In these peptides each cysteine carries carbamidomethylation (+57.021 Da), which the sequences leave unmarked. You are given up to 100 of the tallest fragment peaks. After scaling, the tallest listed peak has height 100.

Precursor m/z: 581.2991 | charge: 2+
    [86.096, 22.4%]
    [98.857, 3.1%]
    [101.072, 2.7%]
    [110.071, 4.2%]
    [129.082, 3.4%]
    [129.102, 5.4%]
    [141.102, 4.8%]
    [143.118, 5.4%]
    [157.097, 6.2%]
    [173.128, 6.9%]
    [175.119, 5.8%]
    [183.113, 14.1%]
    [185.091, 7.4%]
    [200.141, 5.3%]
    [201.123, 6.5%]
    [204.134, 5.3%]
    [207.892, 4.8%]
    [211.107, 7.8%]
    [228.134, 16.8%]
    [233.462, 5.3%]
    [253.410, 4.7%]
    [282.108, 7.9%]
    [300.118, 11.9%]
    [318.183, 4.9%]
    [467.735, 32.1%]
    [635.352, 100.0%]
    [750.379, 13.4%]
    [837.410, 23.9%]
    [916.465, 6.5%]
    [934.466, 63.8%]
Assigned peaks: 175.119 y1 +R; 635.352 y5; 318.183 y5++; 750.379 y6 +D; 837.410 y7 +S; 934.466 y8 +P; 467.735 y8++; 228.134 b2 +LN; 211.107 b2-NH3; 200.141 a2; 157.097 internal-PS-CO; 173.128 internal-LS-CO; 183.113 internal-LS-H2O; 185.091 internal-PS; 201.123 internal-LS; 282.108 internal-PSD-H2O; 300.118 internal-PSD; 86.096 immonium L/I
Peptide call: LNPSDPLSYR
ID confidence: near certain, 99%
Modified residues: none
Formula: C51H80N14O17
Calculated mass: 1160.5826 Da
Mass error: +0.9 ppm
Bonds covered: 5 of 9
Source protein: Uncharacterized protein (TGME49_217510, S8G8Y2)
Position in protein: 254-263
Order taken from the database: L1-N2, P6-Y9

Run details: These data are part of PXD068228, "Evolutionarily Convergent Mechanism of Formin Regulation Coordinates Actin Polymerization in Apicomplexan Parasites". The sample under study is from Toxoplasma gondii ME49. The protease used was trypsin. Instrument used: Orbitrap Eclipse.